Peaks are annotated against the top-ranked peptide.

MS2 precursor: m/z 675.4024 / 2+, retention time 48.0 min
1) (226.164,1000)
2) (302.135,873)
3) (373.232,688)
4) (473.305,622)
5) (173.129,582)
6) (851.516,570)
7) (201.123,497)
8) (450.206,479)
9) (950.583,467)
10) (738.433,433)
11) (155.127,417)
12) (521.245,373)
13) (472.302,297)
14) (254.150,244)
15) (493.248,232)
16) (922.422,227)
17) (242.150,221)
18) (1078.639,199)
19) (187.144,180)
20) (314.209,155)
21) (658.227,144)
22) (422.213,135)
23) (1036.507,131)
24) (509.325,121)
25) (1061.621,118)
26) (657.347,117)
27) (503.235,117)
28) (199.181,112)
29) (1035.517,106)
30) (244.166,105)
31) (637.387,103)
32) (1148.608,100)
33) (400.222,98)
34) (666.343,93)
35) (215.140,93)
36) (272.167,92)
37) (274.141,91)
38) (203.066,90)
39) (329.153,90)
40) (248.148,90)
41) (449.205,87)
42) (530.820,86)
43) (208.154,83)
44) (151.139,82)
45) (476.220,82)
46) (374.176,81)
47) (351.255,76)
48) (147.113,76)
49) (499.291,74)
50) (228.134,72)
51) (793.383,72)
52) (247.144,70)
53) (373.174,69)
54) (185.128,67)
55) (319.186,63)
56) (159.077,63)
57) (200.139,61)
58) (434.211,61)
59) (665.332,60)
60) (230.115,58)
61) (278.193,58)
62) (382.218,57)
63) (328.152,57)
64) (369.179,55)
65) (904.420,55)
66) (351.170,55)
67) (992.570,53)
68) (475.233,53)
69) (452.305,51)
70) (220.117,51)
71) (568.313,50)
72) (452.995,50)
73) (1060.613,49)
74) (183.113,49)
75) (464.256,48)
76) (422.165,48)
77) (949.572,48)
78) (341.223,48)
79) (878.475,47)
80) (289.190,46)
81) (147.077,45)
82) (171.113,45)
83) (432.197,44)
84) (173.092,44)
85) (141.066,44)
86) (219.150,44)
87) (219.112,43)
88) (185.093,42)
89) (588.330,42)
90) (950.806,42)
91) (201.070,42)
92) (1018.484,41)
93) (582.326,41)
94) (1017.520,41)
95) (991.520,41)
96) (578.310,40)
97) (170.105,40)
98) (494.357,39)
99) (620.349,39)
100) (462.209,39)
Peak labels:
151.139	y(1)+
351.255	y(3)+
452.305	y(4)+
509.325	y(5)+
637.387	y(6)+
738.433	y(7)+
851.516	y(8)+
950.583	y(9)+
1078.639	y(10)+
159.077	b(2)+
400.222	b(4)+
499.291	b(5)+
1061.621	y(10)-NH3+
530.820	y(10)-H2O++
141.066	b(2)-H2O+
254.150	b(3)-H2O+
244.166	a(3)+
314.209	internal-VIT
341.223	internal-IQV
Shortlist: {"GTIQVITQGTSLK[+4.0251]": "99%"}
Chemical formula: C58H100[2H]4N16O20 | Calculated mass: 1348.7864 Da | Precursor mass error: +2.9 ppm | Share of listed intensity explained: 22% | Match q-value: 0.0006 | Protein: D-3-phosphoglycerate dehydrogenase (PHGDH, O43175) | Position in protein: 352-364 | Protein's organism: Homo sapiens | Order taken from the database: G1-T2, S11-L12

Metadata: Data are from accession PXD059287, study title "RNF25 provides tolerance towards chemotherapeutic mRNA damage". Organism: Homo sapiens. Experimental condition: strain: HAP1; material: cells; dose: 5 µM; time: 4 hours; extract: diGly (ubiquitin remnant) peptide enrichment. Protein digestion was performed with trypsin. The fragmentation method was HCD, and the measurements were made on Q Exactive Plus.